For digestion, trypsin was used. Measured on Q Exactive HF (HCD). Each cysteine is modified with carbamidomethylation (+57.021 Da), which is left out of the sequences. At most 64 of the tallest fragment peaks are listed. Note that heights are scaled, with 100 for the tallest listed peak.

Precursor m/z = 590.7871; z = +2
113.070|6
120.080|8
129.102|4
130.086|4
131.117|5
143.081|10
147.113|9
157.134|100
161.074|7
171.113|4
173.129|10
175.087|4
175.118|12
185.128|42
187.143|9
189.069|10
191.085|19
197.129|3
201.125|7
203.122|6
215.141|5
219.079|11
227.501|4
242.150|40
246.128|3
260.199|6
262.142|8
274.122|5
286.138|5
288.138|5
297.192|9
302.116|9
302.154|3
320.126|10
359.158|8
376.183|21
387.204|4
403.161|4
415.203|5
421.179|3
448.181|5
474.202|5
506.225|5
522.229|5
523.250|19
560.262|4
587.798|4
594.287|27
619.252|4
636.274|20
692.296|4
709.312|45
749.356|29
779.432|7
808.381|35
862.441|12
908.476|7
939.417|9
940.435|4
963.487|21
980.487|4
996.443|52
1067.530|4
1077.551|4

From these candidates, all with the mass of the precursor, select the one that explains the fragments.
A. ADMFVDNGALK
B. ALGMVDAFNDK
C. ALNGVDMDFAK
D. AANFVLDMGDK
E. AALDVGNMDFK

Result: B, ALGMVDAFNDK.

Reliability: confident
What each peak is: 157.134 -> a2+; 996.443 -> y9+; 709.312 -> y6+; 185.128 -> b2+; 242.150 -> b3+; 808.381 -> y7+; 594.287 -> y5+; 376.183 -> y3+; 523.250 -> y4+; 189.069 -> int. GM; 147.113 -> y1+; 939.417 -> y8+; 120.080 -> imm. F; 359.158 -> y3-NH3+; 262.142 -> y2+; 161.074 -> int. GM-CO; 288.138 -> int. GMV; 448.181 -> int. DAFN; 506.225 -> y4-NH3+; 286.138 -> int. VDA; 403.161 -> int. GMVD; 129.102 -> y1-H2O+; 171.113 -> int. LG; 130.086 -> y1-NH3+; 302.154 -> int. LGM